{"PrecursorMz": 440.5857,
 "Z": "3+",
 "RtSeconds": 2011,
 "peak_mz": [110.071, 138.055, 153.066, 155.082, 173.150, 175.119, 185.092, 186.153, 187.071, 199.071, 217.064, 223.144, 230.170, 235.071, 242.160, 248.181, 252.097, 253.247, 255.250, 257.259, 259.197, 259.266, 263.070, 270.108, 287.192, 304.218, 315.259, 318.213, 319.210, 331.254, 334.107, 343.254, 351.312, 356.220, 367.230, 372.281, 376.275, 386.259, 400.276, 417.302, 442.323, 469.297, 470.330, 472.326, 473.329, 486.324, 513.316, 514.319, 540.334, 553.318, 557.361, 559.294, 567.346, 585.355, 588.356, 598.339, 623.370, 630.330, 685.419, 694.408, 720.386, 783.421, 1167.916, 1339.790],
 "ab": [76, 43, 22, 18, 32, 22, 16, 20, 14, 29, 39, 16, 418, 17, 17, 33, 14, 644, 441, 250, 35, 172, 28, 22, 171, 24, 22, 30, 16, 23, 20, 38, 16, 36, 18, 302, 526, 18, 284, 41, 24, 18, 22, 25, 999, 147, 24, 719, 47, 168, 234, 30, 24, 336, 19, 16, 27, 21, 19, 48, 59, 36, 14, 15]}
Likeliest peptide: (+229.16)-GINAM(+15.99)DPK(+229.16) (almost certain)
Theoretical neutral mass: 1318.7321 Da
Mass error: +2.4 ppm
Cleavages seen: 7 of 7
Order not shown by the fragments: none
Peak assignments:
* 473.329 = y2
* 514.319 = b3
* 376.275 = y1
* 230.170 = whole tag
* 585.355 = b4
* 372.281 = a2
* 400.276 = b2
* 557.361 = a4
* 287.192 = b1
* 486.324 = a3
* 783.421 = b6-CH4SO
* 259.197 = a1
* 263.070 = internal M(+15.99)D
* 567.346 = b4-H2O
* 334.107 = internal AM(+15.99)D
* 588.356 = y3

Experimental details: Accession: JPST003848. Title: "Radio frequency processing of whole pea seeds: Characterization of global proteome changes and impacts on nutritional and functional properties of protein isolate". The analysed material came from Lathyrus oleraceus subsp. oleraceus. Sample conditions: material: seed protein isolate. Proteolytic enzyme: trypsin. Measured on Q Exactive.